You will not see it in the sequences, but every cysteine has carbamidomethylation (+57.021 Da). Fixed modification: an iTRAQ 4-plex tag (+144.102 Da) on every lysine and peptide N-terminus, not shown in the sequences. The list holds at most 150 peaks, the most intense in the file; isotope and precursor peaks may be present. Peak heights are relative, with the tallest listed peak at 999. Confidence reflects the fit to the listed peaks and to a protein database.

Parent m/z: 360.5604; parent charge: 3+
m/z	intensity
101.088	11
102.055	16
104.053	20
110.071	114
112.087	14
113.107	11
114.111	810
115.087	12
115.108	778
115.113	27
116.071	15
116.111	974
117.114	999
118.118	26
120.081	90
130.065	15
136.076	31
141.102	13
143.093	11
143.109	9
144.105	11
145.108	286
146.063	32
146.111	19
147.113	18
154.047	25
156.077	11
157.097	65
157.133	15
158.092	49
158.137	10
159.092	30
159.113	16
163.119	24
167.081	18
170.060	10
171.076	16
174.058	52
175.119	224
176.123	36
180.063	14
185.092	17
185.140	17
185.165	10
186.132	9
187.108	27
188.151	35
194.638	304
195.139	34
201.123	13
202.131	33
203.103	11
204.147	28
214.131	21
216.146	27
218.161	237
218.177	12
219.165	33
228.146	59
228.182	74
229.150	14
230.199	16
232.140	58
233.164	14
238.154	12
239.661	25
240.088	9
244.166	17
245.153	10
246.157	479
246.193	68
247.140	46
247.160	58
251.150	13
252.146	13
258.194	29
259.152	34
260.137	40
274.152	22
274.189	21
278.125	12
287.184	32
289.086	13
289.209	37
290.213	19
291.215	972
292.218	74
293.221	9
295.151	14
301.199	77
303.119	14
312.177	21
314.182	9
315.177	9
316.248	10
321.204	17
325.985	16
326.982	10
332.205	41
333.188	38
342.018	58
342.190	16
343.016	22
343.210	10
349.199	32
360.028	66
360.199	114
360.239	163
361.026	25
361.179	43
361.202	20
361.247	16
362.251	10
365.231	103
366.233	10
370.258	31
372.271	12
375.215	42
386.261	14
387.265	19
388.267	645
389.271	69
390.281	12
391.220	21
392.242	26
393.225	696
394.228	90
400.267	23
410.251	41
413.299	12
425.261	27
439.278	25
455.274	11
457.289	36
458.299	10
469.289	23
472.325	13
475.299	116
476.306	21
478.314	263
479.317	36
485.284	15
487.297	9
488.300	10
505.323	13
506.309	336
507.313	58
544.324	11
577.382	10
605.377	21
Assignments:
291.215 y1
388.267 y2
194.638 y2^2
475.299 y3
238.154 y3^2
246.157 b1
393.225 b2
506.309 b3
605.377 b4
274.189 y1-NH3
370.258 y2-H2O
457.289 y3-H2O
375.215 b2-H2O
488.300 b3-H2O
218.161 a1
365.231 a2
478.314 a3
577.382 a4
157.097 SP-CO internal
159.113 VS-CO internal
167.081 SP-H2O internal
185.092 SP internal
187.108 VS internal
120.081 F immonium
145.108 tag ion
114.111 reporter
115.108 reporter
115.113 reporter
116.111 reporter
117.114 reporter
118.118 reporter isotope
146.111 tag ion isotope
195.139 y2^2 isotope
219.165 a1 isotope
247.160 b1 isotope
292.218 y1 isotope
293.221 y1 2nd isotope
366.233 a2 isotope
389.271 y2 isotope
394.228 b2 isotope
476.306 y3 isotope
479.317 a3 isotope
507.313 b3 isotope
Putative IDs:
  TFIVSPK | 0.98
PTMs: only the fixed ones
Cleavages seen: 6 of 6
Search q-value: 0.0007
Species: Mus musculus
Neutral mass: 1078.659 Da
Order not shown by the fragments: none

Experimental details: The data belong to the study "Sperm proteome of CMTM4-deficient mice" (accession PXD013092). Material from Mus musculus was analysed. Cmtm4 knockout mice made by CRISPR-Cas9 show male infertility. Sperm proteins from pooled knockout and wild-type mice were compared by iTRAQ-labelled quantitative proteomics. Sample details: material: sperm; itraq mix: Cmtm4 knockout and wild type. Peptides were generated by digestion with trypsin. The peptides were measured on Q Exactive.